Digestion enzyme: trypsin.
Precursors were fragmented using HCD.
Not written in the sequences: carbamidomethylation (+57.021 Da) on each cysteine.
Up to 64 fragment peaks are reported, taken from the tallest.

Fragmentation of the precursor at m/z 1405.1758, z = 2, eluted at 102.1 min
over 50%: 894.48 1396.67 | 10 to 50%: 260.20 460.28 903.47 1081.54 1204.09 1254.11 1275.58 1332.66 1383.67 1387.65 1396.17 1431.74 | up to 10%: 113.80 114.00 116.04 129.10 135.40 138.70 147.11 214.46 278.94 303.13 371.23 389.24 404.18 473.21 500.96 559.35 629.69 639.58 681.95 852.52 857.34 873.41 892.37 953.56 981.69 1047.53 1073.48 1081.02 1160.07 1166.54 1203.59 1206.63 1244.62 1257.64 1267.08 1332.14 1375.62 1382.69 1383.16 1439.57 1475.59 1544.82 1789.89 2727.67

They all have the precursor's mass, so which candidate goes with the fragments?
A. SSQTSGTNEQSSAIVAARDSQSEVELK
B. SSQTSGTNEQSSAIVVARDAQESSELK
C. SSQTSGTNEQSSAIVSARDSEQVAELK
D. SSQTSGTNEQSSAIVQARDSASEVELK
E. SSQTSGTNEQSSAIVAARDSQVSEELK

Candidate C.

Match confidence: very high, 99%
Peaks accounted for: {"129.10": "y1-H2O+", "147.11": "y1+", "260.20": "y2+", "303.13": "b3+", "371.23": "y3-H2O+", "389.24": "y3+", "404.18": "b4+", "460.28": "y4+", "473.21": "b5-H2O+", "559.35": "y5+", "892.37": "b9+", "903.47": "y8+", "1081.02": "y20++", "1160.07": "y22++", "1166.54": "b23-H2O++", "1203.59": "y23++", "1254.11": "y24++", "1267.08": "b25-NH3++", "1275.58": "b25++", "1332.14": "b26++", "1332.66": "y12+", "1396.17": "prec-H2O++", "1396.67": "prec-NH3++", "1431.74": "y13+", "1544.82": "y14+"}